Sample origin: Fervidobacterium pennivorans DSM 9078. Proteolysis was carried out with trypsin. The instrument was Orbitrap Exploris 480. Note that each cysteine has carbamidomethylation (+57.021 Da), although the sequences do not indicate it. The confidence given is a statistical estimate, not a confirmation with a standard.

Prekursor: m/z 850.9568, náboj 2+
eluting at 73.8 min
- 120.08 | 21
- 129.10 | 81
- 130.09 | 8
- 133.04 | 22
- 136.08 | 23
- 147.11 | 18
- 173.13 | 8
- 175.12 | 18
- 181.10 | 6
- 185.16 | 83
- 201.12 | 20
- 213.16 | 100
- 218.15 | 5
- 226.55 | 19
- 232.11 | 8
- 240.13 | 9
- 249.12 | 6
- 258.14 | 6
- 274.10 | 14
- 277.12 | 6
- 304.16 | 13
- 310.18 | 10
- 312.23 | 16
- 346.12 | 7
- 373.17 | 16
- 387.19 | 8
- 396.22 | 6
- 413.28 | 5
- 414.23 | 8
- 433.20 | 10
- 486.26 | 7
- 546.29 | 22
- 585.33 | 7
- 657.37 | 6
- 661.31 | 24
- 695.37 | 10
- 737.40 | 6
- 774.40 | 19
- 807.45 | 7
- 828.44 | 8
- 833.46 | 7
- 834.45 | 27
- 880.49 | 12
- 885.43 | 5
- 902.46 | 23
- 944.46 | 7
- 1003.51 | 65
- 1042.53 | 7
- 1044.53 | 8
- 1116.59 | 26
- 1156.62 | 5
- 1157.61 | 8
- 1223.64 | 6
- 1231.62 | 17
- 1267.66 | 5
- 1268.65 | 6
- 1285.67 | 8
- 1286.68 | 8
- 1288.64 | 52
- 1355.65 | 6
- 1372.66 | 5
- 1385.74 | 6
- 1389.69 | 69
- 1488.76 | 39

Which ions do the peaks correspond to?
213.16 = b2, 185.16 = a2, 1389.69 = y12, 1003.51 = y8, 1288.64 = y11, 1488.76 = y13, 1116.59 = y9, 661.31 = y5, 902.46 = y7, 546.29 = y4, 201.12 = VT internal, 774.40 = y6, 175.12 = y1, 1231.62 = y10, 373.17 = VTGD internal, 312.23 = b3, 274.10 = TGD internal, 304.16 = y2, 433.20 = y3, 240.13 = VTG-H2O internal, 173.13 = VT-CO internal, 387.19 = TGDI internal, 585.33 = b6, 258.14 = VTG internal, 413.28 = b4, 1372.66 = y12-NH3, 885.43 = y7-NH3

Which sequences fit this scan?
* VIVTGDITQIDIEER 99%

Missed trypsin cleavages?
No missed cleavages.

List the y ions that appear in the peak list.
y1, y2, y3, y4, y5, y6, y7, y8, y9, y10, y11, y12 and y13.

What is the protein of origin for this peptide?
PhoH-like protein (Ferpe_1096, H9UCF8), residues 249 to 263.